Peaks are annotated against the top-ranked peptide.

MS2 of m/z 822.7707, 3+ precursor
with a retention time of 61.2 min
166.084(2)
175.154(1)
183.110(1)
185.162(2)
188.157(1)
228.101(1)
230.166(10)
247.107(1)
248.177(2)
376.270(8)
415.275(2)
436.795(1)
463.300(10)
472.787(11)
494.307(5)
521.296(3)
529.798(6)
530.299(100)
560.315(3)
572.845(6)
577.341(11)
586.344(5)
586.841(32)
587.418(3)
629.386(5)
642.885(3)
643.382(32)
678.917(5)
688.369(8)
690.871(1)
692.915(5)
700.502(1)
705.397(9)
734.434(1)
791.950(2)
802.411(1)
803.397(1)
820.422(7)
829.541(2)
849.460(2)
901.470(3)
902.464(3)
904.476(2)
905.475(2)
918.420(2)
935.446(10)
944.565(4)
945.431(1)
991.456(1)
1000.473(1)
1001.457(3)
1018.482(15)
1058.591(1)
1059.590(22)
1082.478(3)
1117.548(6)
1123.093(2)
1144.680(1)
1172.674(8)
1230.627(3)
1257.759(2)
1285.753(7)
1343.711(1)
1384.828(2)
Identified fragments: 376.270 [y1 +K(tmt)], 463.300 [y2 +S], 577.341 [y3 +N], 705.397 [y4 +Q], 820.422 [y5 +D], 935.446 [y6 +D], 1082.478 [y7 +M(ox)], 587.418 [b1 +(tmt)-K(tmt)], 700.502 [b2 +L], 829.541 [b3 +E], 415.275 [b3++], 944.565 [b4 +D], 472.787 [b4++], 1059.590 [b5 +D], 530.299 [b5++], 1172.674 [b6 +I], 586.841 [b6++], 1285.753 [b7 +L], 643.382 [b7++], 1384.828 [b8 +V], 692.915 [b8++], 560.315 [y3-NH3], 688.369 [y4-NH3], 802.411 [y5-H2O], 803.397 [y5-NH3], 918.420 [y6-NH3], 1018.482 [y7-CH4SO], 1117.548 [y8-CH4SO], 1230.627 [y9-CH4SO], 1343.711 [y10-CH4SO], 521.296 [b5-H2O++], 1144.680 [a6], 1257.759 [a7], 247.107 [int. VM(ox)], 230.166 [whole tag]
Sequence: (tmt)-K(tmt)LEDDILVM(ox)DDQNSK(tmt)
Posterior probability: 99%
Modifications: a TMT 6/10/11-plex tag on the N-terminus, a TMT 6/10/11-plex tag on K1, oxidation on M9 and a TMT 6/10/11-plex tag on K15; Chemical formula: C97[13C]12H183N22[15N]3O36S; Intensity explained: 83%; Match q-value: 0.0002; Protein match: Myosin-11 (Myh11, O08638); Location: 982-996; Neutral mass: 2465.290 Da

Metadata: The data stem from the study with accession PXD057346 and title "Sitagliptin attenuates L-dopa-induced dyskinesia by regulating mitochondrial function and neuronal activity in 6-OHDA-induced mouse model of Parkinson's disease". Derived from Mus musculus. Sample details: run type: fraction series; material: striatum; mixed conditions: vehicle + L-dopa and sitagliptin + L-dopa; fraction: fraction 09. Cleaved with trypsin. Mass spectrometer Orbitrap Exploris 240, fragmentation HCD.